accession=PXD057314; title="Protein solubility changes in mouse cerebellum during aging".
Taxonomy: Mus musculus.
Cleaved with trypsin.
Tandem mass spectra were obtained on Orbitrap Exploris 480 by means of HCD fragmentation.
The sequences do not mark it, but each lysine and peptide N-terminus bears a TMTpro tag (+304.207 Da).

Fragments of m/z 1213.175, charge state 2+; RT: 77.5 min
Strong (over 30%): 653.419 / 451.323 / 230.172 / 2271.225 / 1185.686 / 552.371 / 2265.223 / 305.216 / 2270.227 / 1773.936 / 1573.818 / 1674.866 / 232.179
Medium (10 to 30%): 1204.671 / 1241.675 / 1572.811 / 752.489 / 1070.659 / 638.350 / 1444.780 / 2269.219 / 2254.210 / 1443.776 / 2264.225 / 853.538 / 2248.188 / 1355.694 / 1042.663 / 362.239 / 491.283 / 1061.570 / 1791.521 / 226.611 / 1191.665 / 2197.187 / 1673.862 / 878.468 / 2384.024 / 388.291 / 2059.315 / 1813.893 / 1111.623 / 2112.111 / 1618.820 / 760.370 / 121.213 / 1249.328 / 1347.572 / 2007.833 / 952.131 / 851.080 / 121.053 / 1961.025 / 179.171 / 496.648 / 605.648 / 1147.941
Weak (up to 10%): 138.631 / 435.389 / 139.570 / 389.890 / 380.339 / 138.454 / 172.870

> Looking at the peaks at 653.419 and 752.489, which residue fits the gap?
The match is valine (V): gap 99.070, residue mass 99.068.

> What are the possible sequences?
* GEFKDEEETVTTK (secure, 99%)

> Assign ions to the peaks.
y3+ at 653.419 | y1+ at 451.323 | b5+ at 1185.686 | y2+ at 552.371 | tag ion at 305.216 | b8+ isotope at 1573.818 | prec-NH3++ at 1204.671 | b8+ at 1572.811 | y4+ at 752.489 | b4+ at 1070.659 | b3+ at 638.350 | b7+ isotope at 1444.780 | b7+ at 1443.776 | y5+ at 853.538 | y9+ at 1355.694 | a4+ at 1042.663 | b1+ at 362.239 | b2+ at 491.283 | b9+ at 1673.862 | y7+ at 1111.623

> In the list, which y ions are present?
y1, y2, y3, y4, y5, y7 and y9.